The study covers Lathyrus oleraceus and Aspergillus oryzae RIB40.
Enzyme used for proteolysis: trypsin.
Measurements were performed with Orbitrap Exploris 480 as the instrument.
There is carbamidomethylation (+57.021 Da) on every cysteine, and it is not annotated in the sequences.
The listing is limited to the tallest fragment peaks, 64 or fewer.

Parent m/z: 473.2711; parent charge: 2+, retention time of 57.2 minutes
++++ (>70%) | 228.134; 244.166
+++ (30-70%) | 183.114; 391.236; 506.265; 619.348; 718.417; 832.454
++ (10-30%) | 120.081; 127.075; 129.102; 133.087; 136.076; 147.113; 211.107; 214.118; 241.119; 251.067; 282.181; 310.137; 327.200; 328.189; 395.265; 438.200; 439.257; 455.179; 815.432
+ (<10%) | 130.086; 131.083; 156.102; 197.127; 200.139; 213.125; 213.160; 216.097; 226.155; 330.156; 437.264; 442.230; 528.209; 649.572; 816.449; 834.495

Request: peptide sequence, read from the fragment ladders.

Since the precursor at m/z 473.2711 has charge 2+, its neutral mass is 944.528 Da.

For the y series, read from the C-terminus and start from water plus a proton (19.018):
y1 147.113: +128.095 = K
y2 244.166: +97.053 = P
y3 391.236: +147.070 = F
y4 506.265: +115.029 = D
y5 619.348: +113.083 = L/I
y6 718.417: +99.069 = V
y7 832.454: +114.037 = N
Going from the last y ion to the whole peptide (MH+): 113.08 = L/I

We read the b series from the N-terminus, starting from a proton (1.007):
b2 228.134: +227.127 = a gap, perhaps A + R, or L/I + N, or Q + V
b3 327.200: +99.066 = V

The matched peptide reads LNVIDFPK and has a calculated mass of 944.533 Da. Telling L from I takes more than these masses.

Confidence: 99%
Annotated peaks: y2 (244.166), b2 (228.134), y6 (718.417), y5 (619.348), y4 (506.265), y7 (832.454), y3 (391.236), b2-NH3 (211.107), b3 (327.200), y1 (147.113), y7-NH3 (815.432), y1-H2O (129.102), imm. F (120.081), int VID (328.189), int NV (214.118), int NVID (442.230), y2-H2O (226.155), y1-NH3 (130.086), int VI (213.160), a2 (200.139)